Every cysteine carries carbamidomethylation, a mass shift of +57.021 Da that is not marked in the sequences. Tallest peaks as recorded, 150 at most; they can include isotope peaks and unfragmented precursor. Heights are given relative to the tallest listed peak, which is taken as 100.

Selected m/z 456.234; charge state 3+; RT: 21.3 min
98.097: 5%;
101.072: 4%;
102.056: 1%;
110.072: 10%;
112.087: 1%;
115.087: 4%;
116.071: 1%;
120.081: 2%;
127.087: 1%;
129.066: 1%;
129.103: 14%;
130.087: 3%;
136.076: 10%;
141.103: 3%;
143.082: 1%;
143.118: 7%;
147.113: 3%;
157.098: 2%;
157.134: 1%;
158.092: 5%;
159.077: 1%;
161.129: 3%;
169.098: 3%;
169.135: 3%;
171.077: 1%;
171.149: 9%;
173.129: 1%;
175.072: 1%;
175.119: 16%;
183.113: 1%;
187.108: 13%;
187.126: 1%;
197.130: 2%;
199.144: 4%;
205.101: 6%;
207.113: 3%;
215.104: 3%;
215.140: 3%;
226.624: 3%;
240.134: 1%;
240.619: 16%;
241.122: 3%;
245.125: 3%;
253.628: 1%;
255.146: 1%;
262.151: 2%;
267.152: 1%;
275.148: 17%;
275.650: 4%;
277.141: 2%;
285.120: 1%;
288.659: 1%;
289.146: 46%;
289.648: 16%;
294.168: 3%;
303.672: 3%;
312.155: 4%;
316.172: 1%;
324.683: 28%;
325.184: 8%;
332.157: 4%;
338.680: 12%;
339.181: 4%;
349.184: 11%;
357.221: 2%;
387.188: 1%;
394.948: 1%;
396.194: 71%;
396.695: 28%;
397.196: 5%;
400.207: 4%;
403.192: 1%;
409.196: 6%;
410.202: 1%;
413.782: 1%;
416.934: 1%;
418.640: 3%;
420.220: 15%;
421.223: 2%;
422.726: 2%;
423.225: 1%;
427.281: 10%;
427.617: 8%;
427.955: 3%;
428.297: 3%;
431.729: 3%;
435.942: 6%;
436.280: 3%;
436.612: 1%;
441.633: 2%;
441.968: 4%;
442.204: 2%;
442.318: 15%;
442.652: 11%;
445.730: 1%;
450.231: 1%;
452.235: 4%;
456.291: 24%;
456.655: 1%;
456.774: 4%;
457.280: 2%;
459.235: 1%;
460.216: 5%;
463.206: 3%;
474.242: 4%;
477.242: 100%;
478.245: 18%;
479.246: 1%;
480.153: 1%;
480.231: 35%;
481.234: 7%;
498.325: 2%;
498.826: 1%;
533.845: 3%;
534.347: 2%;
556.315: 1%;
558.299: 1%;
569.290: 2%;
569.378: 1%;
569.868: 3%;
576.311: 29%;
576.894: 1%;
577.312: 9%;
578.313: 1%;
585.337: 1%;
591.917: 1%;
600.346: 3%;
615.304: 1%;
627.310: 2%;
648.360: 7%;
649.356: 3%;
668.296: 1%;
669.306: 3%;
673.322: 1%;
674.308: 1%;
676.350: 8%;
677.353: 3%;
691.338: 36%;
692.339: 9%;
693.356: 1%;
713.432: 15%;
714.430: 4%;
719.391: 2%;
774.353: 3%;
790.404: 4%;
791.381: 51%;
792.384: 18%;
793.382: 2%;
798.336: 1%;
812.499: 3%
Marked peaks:
mz,ion
175.119,y_1 +R
262.151,y_2 +S
349.184,y_3 +S
420.220,y_4 +A
477.242,y_5 +G
576.311,y_6 +V
288.659,y_6²⁺
691.338,y_7 +D
790.404,y_8 +V
294.168,b_2 +HR
409.196,b_3 +D
205.101,b_3²⁺
480.231,b_4 +A
240.619,b_4²⁺
289.146,b_5²⁺ +P
676.350,b_6 +V
338.680,b_6²⁺
791.381,b_7 +D
396.194,b_7²⁺
445.730,b_8²⁺ +V
474.242,b_9²⁺ +G
158.092,y_1-NH3
245.125,y_2-NH3
332.157,y_3-NH3
403.192,y_4-NH3
459.235,y_5-H2O
460.216,y_5-NH3
558.299,y_6-H2O
673.322,y_7-H2O
674.308,y_7-NH3
277.141,b_2-NH3
463.206,b_4-NH3
774.353,b_7-NH3
387.188,b_7-H2O²⁺
452.235,a_4
648.360,a_6
450.231,prec-H2O³⁺
101.072,internal-GA-CO
129.066,internal-GA
129.103,internal-VG-CO
141.103,internal-AP-CO
157.098,internal-VG
159.077,internal-AS
169.098,internal-AP
169.135,internal-PV-CO
175.072,internal-SS
187.108,internal-VD-CO
197.130,internal-PV
215.104,internal-VD
312.155,internal-PVD
110.072,immonium H
112.087,immonium R-NH3
241.122,b_4²⁺ iso1
289.648,b_5²⁺ iso1
339.181,b_6²⁺ iso1
396.695,b_7²⁺ iso1
397.196,b_7²⁺ iso2
410.202,b_3 iso1
421.223,y_4 iso1
478.245,y_5 iso1
479.246,y_5 iso2
481.234,b_4 iso1
577.312,y_6 iso1
578.313,y_6 iso2
677.353,b_6 iso1
692.339,y_7 iso1
792.384,b_7 iso1
793.382,b_7 iso2
Proposed peptides:
1. HRDAPVDVGASSR (high, 99%)
Chemical formula: C55H91N21O20
Matched intensity: 70%
Cleavages seen: 11 of 12
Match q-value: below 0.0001
Measured neutral mass: 1365.680 Da

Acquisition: The biological source of the sample is Burkholderia sp. H5.7(2011). Sample details: strain: SRS-46; genome: SAMN08567954; material: cells; treatment: uranyl nitrate; dose: 1000 µM uranium; time: 1 day; medium: 4 M medium with 0.04% yeast extract. The peptides result from digestion with trypsin. Mass spectrometer: Q Exactive.